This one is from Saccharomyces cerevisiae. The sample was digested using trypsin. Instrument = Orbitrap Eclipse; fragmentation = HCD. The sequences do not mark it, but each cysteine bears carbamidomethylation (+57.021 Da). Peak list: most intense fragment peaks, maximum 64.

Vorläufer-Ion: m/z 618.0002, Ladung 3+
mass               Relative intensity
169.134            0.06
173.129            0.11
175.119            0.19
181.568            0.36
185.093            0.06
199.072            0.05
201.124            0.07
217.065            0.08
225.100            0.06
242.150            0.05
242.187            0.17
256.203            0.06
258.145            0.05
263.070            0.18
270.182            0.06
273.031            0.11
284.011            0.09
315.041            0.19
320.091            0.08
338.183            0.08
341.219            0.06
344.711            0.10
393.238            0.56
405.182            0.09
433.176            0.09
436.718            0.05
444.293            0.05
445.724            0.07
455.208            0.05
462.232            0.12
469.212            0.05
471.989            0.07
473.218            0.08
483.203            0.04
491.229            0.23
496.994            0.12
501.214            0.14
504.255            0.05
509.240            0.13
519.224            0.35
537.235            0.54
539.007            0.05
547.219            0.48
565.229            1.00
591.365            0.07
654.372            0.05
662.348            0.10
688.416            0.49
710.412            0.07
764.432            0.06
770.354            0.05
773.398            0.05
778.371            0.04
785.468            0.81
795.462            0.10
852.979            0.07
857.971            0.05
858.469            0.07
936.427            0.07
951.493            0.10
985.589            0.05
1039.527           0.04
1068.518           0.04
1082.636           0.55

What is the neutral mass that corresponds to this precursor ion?
Result 1850.979 Da; calc: (m/z − 1.00728) × 3.

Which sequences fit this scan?
M(ox)DGIISHPSIPPFVK(ac)R (confident, 99%)

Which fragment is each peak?
y1+ (175.12); y3+ (444.29); y4+ (591.37); y5+ (688.42); y5++ (344.71); y6+ (785.47); y6++ (393.24); y8+ (985.59); y9+ (1082.64); y12++ (710.41); y14++ (795.46); y15++ (852.98); b2+ (263.07); b3+ (320.09); b4+ (433.18); b7+ (770.35); b2-CH4SO+ (199.07); b9-H2O+ (936.43); a4+ (405.18); internal ISH (338.18)

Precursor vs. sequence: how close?
The calculated m/z equals 617.9977; accordingly, the error equals +4.0 ppm.

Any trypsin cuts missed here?
Missed cleavages: none.

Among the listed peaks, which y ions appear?
y1, y3, y4, y5, y6, y8, y9, y12, y14 and y15.